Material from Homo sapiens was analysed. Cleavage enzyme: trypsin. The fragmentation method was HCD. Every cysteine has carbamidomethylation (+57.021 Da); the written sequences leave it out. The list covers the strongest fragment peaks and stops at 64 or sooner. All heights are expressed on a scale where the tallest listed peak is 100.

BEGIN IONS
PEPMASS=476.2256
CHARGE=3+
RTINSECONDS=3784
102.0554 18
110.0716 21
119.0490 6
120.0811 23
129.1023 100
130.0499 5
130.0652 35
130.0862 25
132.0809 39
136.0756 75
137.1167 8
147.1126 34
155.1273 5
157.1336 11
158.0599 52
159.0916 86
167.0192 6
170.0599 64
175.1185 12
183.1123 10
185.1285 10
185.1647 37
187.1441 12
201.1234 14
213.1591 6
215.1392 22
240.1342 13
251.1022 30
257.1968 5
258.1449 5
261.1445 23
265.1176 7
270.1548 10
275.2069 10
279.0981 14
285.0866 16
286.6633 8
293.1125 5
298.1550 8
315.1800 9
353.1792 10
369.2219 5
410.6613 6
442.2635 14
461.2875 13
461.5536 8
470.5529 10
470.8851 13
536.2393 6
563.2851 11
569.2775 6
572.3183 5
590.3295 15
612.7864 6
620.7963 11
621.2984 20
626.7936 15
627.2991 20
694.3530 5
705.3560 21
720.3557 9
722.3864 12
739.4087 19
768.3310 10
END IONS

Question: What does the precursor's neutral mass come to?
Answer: That works out to 1425.655 Da: (m/z − 1.00728) × 3.

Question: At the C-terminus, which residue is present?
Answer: K, that is, lysine.

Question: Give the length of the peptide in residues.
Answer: Peptide length = 10 residues.

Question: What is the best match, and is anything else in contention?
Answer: {"WDYEKN[+0.9840]EWKK": 0.99}

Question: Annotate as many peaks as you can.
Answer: 102.0554 imm. E, 129.1023 y1-H2O, 130.0862 y1-NH3, 136.0756 imm. Y, 147.1126 y1, 159.0916 imm. W, 257.1968 y2-H2O, 275.2069 y2, 286.6633 y4-H2O++, 353.1792 y5++, 410.6613 b6-NH3++, 461.2875 y3, 470.5529 parent-NH3+++, 470.8851 parent-NH3+++ iso1, 563.2851 y8++, 572.3183 y4-H2O, 590.3295 y4, 620.7963 y9++, 705.3560 y5